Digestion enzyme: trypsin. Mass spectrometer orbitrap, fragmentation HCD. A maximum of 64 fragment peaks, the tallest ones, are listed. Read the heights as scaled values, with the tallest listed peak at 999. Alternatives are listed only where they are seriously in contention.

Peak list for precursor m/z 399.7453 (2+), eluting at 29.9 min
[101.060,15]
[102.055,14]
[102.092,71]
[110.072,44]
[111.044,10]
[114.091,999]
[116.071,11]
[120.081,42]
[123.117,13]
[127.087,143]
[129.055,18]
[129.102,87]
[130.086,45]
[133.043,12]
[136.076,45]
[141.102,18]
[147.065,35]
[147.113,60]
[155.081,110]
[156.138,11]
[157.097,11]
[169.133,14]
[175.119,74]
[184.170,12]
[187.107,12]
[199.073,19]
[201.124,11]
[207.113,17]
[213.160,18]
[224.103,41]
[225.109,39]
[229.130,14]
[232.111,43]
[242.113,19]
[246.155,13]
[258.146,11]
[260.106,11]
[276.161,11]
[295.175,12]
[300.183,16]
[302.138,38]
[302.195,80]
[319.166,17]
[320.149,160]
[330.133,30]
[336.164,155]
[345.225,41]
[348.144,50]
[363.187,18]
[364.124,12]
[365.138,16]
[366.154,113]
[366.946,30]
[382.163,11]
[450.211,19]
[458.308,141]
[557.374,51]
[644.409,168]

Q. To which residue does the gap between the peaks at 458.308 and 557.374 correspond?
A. Peak-to-peak difference 99.066; matches valine (V), residue mass 99.068.

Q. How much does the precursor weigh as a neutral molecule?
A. It is 797.476 Da, since (m/z − 1.00728) × 2 gives that value.

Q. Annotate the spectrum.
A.
175.119: y1
246.155: y2
345.225: y3
458.308: y4
557.374: y5
644.409: y6
155.081: b2
242.113: b3
229.130: y2-17
224.103: b3-18
127.087: a2

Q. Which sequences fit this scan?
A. GPSVLVAR
Match probability: 99%
Could also be: -